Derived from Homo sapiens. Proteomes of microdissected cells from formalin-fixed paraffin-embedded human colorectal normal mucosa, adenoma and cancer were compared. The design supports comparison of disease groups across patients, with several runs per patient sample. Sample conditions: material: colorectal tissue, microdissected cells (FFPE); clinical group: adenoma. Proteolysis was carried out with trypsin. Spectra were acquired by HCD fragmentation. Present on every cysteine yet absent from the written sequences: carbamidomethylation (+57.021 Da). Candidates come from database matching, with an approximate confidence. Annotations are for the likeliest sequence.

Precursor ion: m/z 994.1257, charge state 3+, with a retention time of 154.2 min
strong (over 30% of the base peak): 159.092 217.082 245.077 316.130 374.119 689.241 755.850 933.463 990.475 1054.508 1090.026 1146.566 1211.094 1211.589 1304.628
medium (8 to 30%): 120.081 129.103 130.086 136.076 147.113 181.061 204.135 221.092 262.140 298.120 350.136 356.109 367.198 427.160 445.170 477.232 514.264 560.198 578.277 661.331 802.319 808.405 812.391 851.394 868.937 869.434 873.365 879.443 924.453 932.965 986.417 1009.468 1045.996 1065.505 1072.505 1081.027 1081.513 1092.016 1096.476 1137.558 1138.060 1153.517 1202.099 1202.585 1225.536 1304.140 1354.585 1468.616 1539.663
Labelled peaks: 147.113 is y1, 262.140 is y2, 477.232 is y4, 578.277 is y5, 851.394 is y7, 1009.468 is y9, 1153.517 is y11, 1354.585 is y13, 755.850 is y14++, 812.391 is y15++, 868.937 is y16++, 932.965 is y17++, 990.475 is y18++, 1054.508 is y19++, 1090.026 is y20++, 1146.566 is y21++, 1211.094 is y22++, 1304.140 is y23++, 245.077 is b2, 374.119 is b3, 560.198 is b4, 689.241 is b5, 802.319 is b6, 873.365 is b7, 129.103 is y1-H2O, 130.086 is y1-NH3, 924.453 is y17-NH3++, 1045.996 is y19-NH3++, 1081.027 is y20-H2O++, 1081.513 is y20-NH3++, 1137.558 is y21-H2O++, 1138.060 is y21-NH3++, 1202.585 is y22-NH3++, 356.109 is b3-H2O, 217.082 is a2, 298.120 is internal EW-H2O, 316.130 is internal EW, 427.160 is internal EEW-H2O, 445.170 is internal EEW, 159.092 is imm. W, 869.434 is y16++ isotope, 933.463 is y17++ isotope, 1211.589 is y22++ isotope
Best hit: DEEWELAQDQLIRNSGSGTCLTSQDK
Assignment confidence: 0.99
Modified residues: only the fixed ones
Calculated monoisotopic mass: 2979.3516 Da
Precursor mass error: +1.2 ppm
Cleavages seen: 19 of 25
From protein: Polypeptide N-acetylgalactosaminyltransferase 6 (GALNT6, Q8NCL4)
Residues: 578-603
Stretches of unproven order: D1-E2, N14-S15, G16-S17, G18-T19, C20-L21, S23-Q24